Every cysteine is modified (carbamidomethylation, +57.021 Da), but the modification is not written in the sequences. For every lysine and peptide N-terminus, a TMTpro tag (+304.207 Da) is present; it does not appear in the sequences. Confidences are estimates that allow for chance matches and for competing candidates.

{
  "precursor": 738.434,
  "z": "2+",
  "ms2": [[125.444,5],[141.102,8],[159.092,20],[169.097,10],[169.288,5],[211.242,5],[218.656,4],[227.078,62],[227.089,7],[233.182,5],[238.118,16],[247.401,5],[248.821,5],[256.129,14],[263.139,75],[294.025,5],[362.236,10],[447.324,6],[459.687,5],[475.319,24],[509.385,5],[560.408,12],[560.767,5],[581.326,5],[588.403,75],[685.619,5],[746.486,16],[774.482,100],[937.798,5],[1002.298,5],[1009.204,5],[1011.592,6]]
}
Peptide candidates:
1. GIIWPASIAPF [confident]
Molecular formula: C67[13C]7H111N13[15N]2O16
Bonds covered: 5 of 10
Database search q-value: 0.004
Peak annotations: {"141.102": "PA-CO internal", "159.092": "imm W", "169.097": "PA internal", "238.118": "PAS-H2O internal", "256.129": "PAS internal", "263.139": "y2", "362.236": "b1", "447.324": "a2", "475.319": "b2", "560.408": "a3", "588.403": "b3", "746.486": "a4", "774.482": "b4", "1011.592": "b7-H2O"}

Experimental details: The peptides come from proteins digested with trypsin. Source instrument: Orbitrap Exploris 480. Multiply charged fragments may be listed at their singly charged m/z, since the data were charge-deconvoluted.